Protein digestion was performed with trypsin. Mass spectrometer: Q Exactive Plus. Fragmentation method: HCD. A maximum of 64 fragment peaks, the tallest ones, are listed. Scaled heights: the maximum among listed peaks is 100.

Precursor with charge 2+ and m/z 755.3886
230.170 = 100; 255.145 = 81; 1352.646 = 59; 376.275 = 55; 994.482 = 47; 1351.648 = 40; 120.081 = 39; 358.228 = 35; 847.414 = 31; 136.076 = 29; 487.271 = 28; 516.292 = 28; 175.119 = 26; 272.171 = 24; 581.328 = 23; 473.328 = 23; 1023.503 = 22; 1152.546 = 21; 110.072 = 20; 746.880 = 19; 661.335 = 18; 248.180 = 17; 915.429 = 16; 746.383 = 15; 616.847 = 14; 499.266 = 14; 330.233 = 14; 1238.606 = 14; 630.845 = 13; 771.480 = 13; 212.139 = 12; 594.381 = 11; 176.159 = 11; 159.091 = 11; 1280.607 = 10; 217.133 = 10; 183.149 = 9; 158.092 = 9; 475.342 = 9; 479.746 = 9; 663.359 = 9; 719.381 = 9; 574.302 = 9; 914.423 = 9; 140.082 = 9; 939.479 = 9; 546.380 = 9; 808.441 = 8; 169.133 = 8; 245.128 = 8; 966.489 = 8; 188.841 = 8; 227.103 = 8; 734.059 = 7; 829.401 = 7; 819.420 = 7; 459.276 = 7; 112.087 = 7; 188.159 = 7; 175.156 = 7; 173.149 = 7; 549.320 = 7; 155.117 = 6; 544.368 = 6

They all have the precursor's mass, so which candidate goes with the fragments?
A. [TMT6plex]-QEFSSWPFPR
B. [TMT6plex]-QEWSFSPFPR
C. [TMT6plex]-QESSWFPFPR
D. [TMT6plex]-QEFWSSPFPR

Candidate C. The matched b and y ions number 9 for A, 9 for B, 13 for C and 9 for D.

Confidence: 99%
Marked peaks: 112.087: Imm-R-NH3, 120.081: Imm-F, 158.092: y1-NH3, 159.091: Imm-W, 175.119: y1, 217.133: int. FP-CO, 230.170: cleaved tag, 245.128: int. FP, 255.145: y2-NH3, 272.171: y2, 330.233: a1, 358.228: b1, 459.276: a2, 487.271: b2, 499.266: y4-NH3, 516.292: y4, 574.302: b3, 661.335: b4, 663.359: y5, 746.383: parent-H2O 2+, 746.880: parent-NH3 2+, 819.420: a5, 829.401: b5-H2O, 847.414: b5, 966.489: a6, 994.482: b6, 1023.503: y8, 1152.546: y9, 1238.606: b8